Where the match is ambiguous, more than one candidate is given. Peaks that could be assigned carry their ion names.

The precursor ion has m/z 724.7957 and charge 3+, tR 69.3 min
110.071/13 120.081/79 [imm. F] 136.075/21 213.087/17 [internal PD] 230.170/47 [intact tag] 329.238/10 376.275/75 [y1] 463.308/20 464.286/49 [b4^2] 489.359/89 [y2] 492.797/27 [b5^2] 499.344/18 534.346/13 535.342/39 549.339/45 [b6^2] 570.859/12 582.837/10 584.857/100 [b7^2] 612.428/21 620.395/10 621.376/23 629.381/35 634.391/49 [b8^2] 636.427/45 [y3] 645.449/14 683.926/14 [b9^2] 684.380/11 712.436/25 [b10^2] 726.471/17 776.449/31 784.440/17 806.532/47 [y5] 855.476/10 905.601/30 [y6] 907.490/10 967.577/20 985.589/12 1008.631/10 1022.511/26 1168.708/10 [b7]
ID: [TMT6plex]-K[TMT6plex]QPDGIAVVGIFLK[TMT6plex]
Match confidence: high, 99%
Lower-ranked matches: n/a
Mods: a TMT 6/10/11-plex tag on the N-terminus, a TMT 6/10/11-plex tag on K1 and a TMT 6/10/11-plex tag on K14 | Chemical formula: C94[13C]12H177N20[15N]3O24 | Calculated monoisotopic mass: 2171.3650 Da | Intensity explained: 64% | Bond coverage: 10 of 13 | Organism: Mus musculus | Specificity: one end was not made by the enzyme | Order not fixed by the main ion series: K1-D4

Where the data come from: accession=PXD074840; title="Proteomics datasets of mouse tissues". The analysed material came from Mus musculus. Sample details: strain: C57BL/6N; sex: male and female mixed in TMT set. The protease used was trypsin. Mass spectrometer: Orbitrap Exploris 240. Fragmentation method: HCD.